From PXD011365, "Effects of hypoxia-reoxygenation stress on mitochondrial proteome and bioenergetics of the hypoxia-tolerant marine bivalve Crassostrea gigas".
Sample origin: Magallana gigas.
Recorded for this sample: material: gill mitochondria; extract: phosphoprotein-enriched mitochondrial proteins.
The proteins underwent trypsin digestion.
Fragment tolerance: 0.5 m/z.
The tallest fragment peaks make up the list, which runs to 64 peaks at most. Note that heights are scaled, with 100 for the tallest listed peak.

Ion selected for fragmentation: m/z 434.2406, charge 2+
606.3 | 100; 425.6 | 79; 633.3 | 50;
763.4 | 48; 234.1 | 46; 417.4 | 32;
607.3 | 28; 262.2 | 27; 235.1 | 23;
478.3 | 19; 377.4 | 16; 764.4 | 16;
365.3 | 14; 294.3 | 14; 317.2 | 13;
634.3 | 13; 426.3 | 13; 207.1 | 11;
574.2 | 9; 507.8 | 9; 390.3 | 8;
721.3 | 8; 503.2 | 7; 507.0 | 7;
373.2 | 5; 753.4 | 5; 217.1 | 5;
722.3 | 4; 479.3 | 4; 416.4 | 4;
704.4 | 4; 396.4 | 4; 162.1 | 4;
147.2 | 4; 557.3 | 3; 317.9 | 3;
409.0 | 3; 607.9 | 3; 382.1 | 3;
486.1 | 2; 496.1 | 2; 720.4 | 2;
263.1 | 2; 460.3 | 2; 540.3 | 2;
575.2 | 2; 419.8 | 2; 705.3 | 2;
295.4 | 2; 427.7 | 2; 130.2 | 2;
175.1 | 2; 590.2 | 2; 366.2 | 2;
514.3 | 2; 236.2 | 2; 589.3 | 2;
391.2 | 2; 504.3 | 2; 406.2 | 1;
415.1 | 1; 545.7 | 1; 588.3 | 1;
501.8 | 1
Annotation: 147.2 y_1, 294.3 y_2, 365.3 y_3, 478.3 y_4, 606.3 y_5, 753.4 y_6, 377.4 y_6 2+, 262.2 b_2, 390.3 b_3, 503.2 b_4, 574.2 b_5, 721.3 b_6, 460.3 y_4-H2O, 373.2 b_3-NH3, 486.1 b_4-NH3, 557.3 b_5-NH3, 704.4 b_6-NH3, 234.1 a_2, 425.6 prec-H2O 2+, 366.2 y_3 M+1, 391.2 b_3 M+1, 479.3 y_4 M+1, 504.3 b_4 M+1, 575.2 b_5 M+1, 607.3 y_5 M+1, 705.3 b_6-NH3 M+1, 722.3 b_6 M+1
Top hit: NFQIAFK
ID confidence: confident
Modifications: none; Theoretical neutral mass: 866.4650 Da; Share of listed intensity explained: 59%; Cleavages seen: 6 of 6; Observed mass: 866.467 Da; Order not shown by the fragments: none